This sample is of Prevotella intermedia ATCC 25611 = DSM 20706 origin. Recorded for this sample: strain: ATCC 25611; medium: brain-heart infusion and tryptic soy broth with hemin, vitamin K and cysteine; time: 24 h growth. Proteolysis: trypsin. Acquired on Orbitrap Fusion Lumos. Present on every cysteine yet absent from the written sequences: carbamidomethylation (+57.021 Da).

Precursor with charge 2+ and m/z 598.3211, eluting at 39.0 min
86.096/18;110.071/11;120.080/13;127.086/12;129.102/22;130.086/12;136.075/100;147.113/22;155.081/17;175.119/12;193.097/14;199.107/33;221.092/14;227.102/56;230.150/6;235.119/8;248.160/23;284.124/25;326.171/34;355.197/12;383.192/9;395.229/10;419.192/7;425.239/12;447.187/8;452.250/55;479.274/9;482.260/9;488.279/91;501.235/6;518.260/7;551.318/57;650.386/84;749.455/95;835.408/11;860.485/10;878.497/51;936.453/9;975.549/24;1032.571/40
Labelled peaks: 147.113 [y1], 248.160 [y2], 395.229 [y3], 452.250 [y4], 551.318 [y5], 650.386 [y6], 749.455 [y7], 878.497 [y8], 975.549 [y9], 488.279 [y9++], 1032.571 [y10], 221.092 [b2], 447.187 [b4], 129.102 [y1-H2O], 130.086 [y1-NH3], 230.150 [y2-H2O], 860.485 [y8-H2O], 479.274 [y9-H2O++], 193.097 [a2], 419.192 [a4], 127.086 [int GP-CO], 155.081 [int GP], 199.107 [int PE-CO], 227.102 [int PE], 284.124 [int GPE], 326.171 [int PEV], 383.192 [int GPEV], 425.239 [int PEVV], 120.080 [immonium F], 136.075 [immonium Y]
Suggested sequence: YGPEVVVGFTK [0.99]
Mods: none; Elemental formula: C57H86N12O16; Intensity explained: 90%; Cleavages seen: 10 of 10; Precursor neutral mass: 1194.628 Da; Order taken from the database: none